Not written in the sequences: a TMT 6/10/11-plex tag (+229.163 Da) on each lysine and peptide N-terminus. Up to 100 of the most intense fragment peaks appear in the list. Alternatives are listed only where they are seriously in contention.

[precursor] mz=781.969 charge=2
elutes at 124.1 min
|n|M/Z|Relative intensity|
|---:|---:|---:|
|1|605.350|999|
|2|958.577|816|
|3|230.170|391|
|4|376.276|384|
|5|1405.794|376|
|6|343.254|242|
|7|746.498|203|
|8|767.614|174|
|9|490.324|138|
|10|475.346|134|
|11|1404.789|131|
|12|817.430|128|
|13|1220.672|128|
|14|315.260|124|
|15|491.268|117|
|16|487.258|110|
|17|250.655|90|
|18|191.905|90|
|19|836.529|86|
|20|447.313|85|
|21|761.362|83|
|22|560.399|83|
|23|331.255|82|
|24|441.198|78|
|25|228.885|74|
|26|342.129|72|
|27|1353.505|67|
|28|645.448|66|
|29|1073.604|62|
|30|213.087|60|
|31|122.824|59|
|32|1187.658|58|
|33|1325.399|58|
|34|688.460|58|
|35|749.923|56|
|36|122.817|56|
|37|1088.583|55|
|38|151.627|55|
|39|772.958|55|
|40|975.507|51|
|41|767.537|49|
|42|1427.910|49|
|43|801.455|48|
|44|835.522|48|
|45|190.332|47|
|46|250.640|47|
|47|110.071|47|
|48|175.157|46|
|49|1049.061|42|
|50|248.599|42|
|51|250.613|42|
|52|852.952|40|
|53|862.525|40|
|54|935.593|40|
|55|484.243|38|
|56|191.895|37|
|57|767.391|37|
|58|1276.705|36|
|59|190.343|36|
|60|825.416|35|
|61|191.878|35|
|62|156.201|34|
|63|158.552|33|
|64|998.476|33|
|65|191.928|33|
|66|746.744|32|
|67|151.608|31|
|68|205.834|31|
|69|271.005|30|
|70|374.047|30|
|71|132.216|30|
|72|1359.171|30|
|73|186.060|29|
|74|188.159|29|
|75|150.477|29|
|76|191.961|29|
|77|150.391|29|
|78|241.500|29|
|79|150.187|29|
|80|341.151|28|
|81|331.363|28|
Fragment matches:
376.276 → y1 +K
475.346 → y2 +V
645.448 → y4 +GI
746.498 → y5 +T
958.577 → y7 +PD
1073.604 → y8 +D
1220.672 → y9 +F
343.254 → b1 +L
490.324 → b2 +F
605.350 → b3 +D
817.430 → b5 +PD
975.507 → b7 +TG
1088.583 → b8 +I
1187.658 → b9 +V
315.260 → a1
772.958 → prec-H2O++
213.087 → int(DP)
484.243 → int(PDTGI)
230.170 → cleaved tag
Plausible peptides: {"LFDPDTGIVK": "secure, 99%"}
Chemical formula: C67[13C]8H121N13[15N]2O20
Calculated monoisotopic mass: 1561.9121 Da
Intensity explained: 54%
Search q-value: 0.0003

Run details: The sample under study is from Lacticaseibacillus rhamnosus. The study compares the proteomes of naturally secreted extracellular vesicles (EVs) and artificially generated cell-derived vesicles (CDVs) from a water kefir isolate of Lactobacillus rhamnosus. The vesicle types were also compared in antioxidant and anti-inflammatory cell assays. Six samples were TMT 6-plex labelled and pooled into one LC-MS/MS run. Vesicles lysed in 8 M urea, reduced with DTT, alkylated with iodoacetamide, trypsin digested, C18 desalted, TMT 6-plex labelled and pooled; nano-LC on PepMap C18 50 cm, 180 min gradient, Orbitrap Exploris 480. Sample details: strain: BS-Pro-8 (KCTC 15876BP); material: bacterial vesicles (extracellular vesicles and cell-derived vesicles, pooled); method: TMT 6-plex, nano-LC C18, Orbitrap Exploris 480; tmt channels: extracellular vesicles and cell-derived vesicles. The proteins were cleaved with trypsin. Ions fragmented via HCD.